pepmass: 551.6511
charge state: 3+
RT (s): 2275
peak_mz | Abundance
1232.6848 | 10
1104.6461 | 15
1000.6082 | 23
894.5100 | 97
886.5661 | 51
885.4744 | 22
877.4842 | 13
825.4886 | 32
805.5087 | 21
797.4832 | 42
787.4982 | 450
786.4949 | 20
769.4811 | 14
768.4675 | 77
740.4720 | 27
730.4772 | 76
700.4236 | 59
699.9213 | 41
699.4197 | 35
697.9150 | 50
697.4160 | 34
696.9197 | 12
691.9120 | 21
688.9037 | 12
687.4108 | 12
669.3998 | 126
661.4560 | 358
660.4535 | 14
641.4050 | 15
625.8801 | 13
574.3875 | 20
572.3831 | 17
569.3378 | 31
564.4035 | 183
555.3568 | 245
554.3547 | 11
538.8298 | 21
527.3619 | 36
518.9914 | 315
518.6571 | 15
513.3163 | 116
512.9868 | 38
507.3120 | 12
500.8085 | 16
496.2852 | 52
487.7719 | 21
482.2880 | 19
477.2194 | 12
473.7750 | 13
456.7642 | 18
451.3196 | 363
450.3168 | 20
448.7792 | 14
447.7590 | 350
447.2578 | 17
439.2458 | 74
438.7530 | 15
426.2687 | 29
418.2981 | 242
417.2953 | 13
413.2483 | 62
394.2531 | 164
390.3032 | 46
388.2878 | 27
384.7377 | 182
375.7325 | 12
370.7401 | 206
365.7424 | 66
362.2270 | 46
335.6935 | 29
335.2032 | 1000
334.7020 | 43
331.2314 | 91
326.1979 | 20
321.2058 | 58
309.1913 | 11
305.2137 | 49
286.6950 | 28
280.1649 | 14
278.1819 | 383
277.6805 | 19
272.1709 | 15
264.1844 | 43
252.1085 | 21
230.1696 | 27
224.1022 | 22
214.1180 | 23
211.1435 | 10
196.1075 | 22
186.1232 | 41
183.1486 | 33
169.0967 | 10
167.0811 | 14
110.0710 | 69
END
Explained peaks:
451.3196: y1 +K(tmtpro)
564.4035: y2 +L
661.4560: y3 +P
331.2314: y3²⁺
885.4744: y5 +GS(ph)
418.2981: b1 +(tmtpro)-I
555.3568: b2 +H
278.1819: b2²⁺
669.3998: b3 +N
335.2032: b3²⁺
768.4675: b4 +V
384.7377: b4²⁺
825.4886: b5 +G
413.2483: b5²⁺
730.4772: y4-H3PO4
365.7424: y4-H3PO4²⁺
787.4982: y5-H3PO4
394.2531: y5-H3PO4²⁺
886.5661: y6-H3PO4
1000.6082: y7-H3PO4
500.8085: y7-H3PO4²⁺
569.3378: y8-H3PO4²⁺
326.1979: b3-H2O²⁺
375.7325: b4-H2O²⁺
894.5100: b6-H3PO4
447.7590: b6-H3PO4²⁺
496.2852: b7-H3PO4²⁺
1104.6461: b8-H3PO4
390.3032: a1
527.3619: a2
641.4050: a3
740.4720: a4
518.9914: p-H3PO4³⁺
183.1486: int PL-CO
186.1232: int NV-CO
211.1435: int PL
214.1180: int NV
252.1085: int HN
110.0710: imm(H)
305.2137: tag ion
Sequence: (tmtpro)-IHNVGS(ph)PLK(tmtpro) - 99%
Elemental formula: C59[13C]14H124N15[15N]4O21P | Cleavages seen: 8 of 8 | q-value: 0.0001 | From protein: DNA mismatch repair protein Msh6 (MSH6, P52701) | Position in protein: 825-833 | Measured neutral mass: 1651.931 Da | Order not shown by the fragments: none

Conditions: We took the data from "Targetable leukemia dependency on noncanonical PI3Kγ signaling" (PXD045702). Sample organism: Homo sapiens. Experimental condition: extract: phosphopeptide enrichment (Fe-NTA). The protein sample was treated with trypsin for digestion. Spectra were acquired by HCD fragmentation; the instrument was Orbitrap Fusion Lumos.